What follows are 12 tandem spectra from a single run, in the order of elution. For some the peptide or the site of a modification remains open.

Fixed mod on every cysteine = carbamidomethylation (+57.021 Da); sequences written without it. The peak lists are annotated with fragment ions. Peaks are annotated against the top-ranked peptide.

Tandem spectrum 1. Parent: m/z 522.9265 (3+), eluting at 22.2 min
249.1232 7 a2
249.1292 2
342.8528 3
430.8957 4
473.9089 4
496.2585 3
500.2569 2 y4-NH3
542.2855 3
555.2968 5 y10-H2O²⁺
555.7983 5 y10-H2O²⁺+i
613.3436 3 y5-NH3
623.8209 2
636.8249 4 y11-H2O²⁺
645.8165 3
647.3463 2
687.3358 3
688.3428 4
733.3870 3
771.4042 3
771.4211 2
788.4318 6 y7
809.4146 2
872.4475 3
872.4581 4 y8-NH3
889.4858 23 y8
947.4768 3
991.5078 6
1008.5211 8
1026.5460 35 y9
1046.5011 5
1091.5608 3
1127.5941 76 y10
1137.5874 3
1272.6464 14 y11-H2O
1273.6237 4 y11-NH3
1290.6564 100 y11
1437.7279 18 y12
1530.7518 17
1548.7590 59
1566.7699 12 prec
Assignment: EFYTHTGTLRGER
Posterior probability: 99%
Other candidates: none close
Calculated monoisotopic mass: 1565.7587 Da
Observed mass: 1565.758 Da
Residues whose order the peaks leave open: G7-R13

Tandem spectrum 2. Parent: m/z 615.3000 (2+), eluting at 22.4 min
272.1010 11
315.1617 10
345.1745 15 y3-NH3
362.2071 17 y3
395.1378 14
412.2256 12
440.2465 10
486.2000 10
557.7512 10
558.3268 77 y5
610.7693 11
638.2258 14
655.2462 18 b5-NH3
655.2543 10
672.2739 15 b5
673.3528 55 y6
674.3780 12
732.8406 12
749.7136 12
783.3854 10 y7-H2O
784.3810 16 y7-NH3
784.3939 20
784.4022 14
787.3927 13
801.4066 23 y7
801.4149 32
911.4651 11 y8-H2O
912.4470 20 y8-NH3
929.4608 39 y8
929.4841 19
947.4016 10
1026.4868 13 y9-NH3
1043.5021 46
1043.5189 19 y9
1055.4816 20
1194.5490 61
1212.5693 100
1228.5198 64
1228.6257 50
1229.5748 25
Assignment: WNQQDPVSQK
Posterior probability: 99%
Other candidates: none close
Calculated monoisotopic mass: 1228.5836 Da
Organism: Chryseobacterium nematophagum
Observed mass: 1228.585 Da
Residues whose order the peaks leave open: P6-V7, S8-K10

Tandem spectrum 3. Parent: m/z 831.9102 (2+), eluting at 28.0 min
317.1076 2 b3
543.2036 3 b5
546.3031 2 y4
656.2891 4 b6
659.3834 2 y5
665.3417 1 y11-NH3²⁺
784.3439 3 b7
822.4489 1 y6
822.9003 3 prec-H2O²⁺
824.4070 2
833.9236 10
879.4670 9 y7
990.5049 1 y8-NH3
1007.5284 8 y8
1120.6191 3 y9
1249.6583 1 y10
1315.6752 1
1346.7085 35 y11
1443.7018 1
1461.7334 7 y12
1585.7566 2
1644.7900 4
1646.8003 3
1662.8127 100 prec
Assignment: SNDPEIQGYINEKR
Posterior probability: 99%
Other candidates: none close
Calculated monoisotopic mass: 1661.8009 Da
Organism: Chryseobacterium nematophagum
Observed mass: 1661.806 Da
Residues whose order the peaks leave open: S1-N2, N11-R14

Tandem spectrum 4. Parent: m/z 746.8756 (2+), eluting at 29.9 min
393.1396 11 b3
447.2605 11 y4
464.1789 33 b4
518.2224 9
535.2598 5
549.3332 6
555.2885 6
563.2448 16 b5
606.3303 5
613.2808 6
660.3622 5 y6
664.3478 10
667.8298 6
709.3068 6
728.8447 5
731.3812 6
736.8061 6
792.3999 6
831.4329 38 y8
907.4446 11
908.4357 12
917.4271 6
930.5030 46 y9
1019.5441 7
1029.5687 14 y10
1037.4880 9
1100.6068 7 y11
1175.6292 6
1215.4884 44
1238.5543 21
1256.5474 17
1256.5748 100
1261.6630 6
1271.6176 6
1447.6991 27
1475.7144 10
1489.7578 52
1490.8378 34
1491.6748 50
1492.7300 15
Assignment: DYNAVVGNNVSVNK
Posterior probability: 90%
Other candidates: none close
Calculated monoisotopic mass: 1491.7318 Da
Organism: Chryseobacterium nematophagum
Observed mass: 1491.737 Da
Residues whose order the peaks leave open: D1-N3, G7-N8, N9-V10, S11-K14

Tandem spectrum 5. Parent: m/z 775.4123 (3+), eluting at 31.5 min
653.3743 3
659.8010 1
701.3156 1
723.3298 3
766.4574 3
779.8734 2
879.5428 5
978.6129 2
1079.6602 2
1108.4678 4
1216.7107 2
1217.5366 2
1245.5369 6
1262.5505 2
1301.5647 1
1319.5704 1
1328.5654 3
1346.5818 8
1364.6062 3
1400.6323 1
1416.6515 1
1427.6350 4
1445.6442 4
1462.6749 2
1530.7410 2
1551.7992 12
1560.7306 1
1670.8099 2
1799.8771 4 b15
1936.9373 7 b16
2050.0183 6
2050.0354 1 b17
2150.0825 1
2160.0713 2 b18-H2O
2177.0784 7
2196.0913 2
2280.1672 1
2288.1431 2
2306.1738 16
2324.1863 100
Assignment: (pyro)-QTVDHITLDFDQFKKHIQK
Posterior probability: 60%
Other candidates: another sequence or form (prob. 40%)
Observed mass: 2323.215 Da

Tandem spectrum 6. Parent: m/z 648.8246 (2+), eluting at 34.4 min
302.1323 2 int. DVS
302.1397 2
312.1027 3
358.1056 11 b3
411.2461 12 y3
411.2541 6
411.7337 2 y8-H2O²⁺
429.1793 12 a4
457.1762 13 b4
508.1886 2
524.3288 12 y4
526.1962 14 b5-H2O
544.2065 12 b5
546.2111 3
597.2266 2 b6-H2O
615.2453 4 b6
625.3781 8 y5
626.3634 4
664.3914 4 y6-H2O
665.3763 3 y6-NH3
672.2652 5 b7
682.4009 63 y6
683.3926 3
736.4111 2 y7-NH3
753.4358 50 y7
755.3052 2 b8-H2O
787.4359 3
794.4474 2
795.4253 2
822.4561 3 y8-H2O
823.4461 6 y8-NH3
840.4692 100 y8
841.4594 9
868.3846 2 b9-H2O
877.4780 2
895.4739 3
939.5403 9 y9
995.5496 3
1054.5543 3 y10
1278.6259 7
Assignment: (pyro)-QMDVSAGTIHVR
Posterior probability: 99%
Other candidates: none close
Calculated monoisotopic mass: 1295.6292 Da
Organism: Chryseobacterium nematophagum
Observed mass: 1295.635 Da
Residues whose order the peaks leave open: Q1-M2, H10-R12

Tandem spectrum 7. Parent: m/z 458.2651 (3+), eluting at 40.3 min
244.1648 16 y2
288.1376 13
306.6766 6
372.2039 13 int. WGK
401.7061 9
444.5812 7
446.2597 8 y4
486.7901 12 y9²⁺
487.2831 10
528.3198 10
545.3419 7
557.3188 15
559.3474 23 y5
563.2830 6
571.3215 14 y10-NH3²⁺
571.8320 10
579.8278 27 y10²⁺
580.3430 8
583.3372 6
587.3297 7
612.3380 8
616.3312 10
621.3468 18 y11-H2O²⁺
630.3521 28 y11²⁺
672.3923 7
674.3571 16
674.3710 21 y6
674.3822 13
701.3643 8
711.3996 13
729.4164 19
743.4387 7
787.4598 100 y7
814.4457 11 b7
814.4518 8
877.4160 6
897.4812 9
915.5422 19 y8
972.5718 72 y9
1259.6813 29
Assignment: ITWGKLDITTPK
Posterior probability: 99%
Other candidates: none close
Calculated monoisotopic mass: 1371.7762 Da
Observed mass: 1371.773 Da
Residues whose order the peaks leave open: P11-K12

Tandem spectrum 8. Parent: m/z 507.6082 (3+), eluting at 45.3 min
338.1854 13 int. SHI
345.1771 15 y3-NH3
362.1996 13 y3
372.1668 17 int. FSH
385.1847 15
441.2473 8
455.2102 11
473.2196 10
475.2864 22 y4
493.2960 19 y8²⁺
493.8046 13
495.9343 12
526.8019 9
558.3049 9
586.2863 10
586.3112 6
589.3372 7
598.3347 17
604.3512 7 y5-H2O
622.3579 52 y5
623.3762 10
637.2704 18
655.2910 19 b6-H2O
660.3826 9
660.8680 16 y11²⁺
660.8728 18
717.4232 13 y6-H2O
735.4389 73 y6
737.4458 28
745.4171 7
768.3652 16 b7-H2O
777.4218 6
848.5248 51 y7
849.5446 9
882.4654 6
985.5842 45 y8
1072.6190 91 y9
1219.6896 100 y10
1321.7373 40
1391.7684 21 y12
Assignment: EATFSHILFLNTK
Posterior probability: 99%
Other candidates: none close
Calculated monoisotopic mass: 1519.8035 Da
Observed mass: 1519.803 Da
Residues whose order the peaks leave open: N11-K13

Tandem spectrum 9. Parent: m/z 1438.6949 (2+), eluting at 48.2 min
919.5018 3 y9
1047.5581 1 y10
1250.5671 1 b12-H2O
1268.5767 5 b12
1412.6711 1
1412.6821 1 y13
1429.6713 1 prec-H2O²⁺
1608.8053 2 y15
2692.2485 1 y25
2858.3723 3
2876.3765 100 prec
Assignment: IATNTAYDFGDVPVSYDQPTGALYAAR
Posterior probability: 30%
Other candidates: LATNTAYDFGDVPVSYDQPTGALYAAR (prob. 30%); another sequence or form (prob. 40%)
Observed mass: 2875.375 Da

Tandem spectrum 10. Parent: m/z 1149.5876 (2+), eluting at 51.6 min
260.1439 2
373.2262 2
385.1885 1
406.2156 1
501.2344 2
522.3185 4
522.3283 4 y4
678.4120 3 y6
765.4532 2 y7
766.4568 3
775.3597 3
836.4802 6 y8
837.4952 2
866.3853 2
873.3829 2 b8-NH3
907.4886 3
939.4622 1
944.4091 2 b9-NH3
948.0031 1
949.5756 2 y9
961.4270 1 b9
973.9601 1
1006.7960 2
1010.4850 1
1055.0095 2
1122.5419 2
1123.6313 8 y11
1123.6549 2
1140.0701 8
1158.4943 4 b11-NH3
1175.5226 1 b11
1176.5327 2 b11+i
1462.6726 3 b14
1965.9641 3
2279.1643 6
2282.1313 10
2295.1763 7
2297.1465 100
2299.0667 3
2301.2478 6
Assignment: SGIFENNQADVSSLASGVYLVK
Posterior probability: 90%
Other candidates: none close
Calculated monoisotopic mass: 2297.1539 Da
Organism: Chryseobacterium nematophagum
Observed mass: 2297.161 Da
Residues whose order the peaks leave open: S1-A9, D10-V11, G17-V18, Y19-K22

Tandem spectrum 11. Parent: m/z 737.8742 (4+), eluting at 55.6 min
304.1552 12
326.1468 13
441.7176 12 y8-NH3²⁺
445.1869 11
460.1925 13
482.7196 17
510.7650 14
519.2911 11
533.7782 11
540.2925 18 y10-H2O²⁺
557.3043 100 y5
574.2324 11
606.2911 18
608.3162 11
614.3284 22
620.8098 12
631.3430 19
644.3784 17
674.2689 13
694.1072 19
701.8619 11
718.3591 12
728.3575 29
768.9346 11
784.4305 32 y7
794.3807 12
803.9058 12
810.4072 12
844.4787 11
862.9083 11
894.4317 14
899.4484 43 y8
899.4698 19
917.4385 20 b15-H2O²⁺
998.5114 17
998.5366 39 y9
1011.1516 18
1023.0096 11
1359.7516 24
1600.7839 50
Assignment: AYM(ox)YQIRPTISNFYSVVDNLPVGER
Posterior probability: 60%
Other candidates: another sequence or form (prob. 40%)
Observed mass: 2947.468 Da

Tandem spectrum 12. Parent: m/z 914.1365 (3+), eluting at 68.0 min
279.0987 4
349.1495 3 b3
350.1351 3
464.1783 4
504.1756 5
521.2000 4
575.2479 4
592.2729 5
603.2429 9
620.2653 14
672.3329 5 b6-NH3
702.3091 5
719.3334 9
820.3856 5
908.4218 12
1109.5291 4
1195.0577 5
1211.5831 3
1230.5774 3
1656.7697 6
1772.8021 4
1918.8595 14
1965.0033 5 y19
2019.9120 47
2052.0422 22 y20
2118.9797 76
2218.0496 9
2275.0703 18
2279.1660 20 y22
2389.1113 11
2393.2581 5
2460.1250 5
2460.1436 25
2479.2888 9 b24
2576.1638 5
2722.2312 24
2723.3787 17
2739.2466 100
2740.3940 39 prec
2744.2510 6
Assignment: FNSINISSGIAAANWSIDTGALKFDK
Posterior probability: 60%
Other candidates: another sequence or form (prob. 40%)
Observed mass: 2739.388 Da
Further peaks fit a co-eluting peptide: YDANGVVTFDTQDTGFVHSSYGMVK, 3+, precursor 913.42. Ions: b2 279.10, b3 350.14, b4 464.18, b5 521.20, b6 620.27, b7 719.33, b8 820.39, y11 1211.58, y15 1656.77, y17 1918.86, y18 2019.91, y19 2118.98, y20 2218.05, y21 2275.07, y22 2389.11, y23 2460.14

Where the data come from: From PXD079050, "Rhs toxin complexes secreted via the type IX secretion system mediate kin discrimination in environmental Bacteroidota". The analysed material came from Chryseobacterium nematophagum. Experimental condition: material: culture supernatant (secreted proteins); genotype: wild type; time: overnight culture; extract: TCA precipitation. The proteins were cleaved with trypsin. The instrument used was timsTOF HT.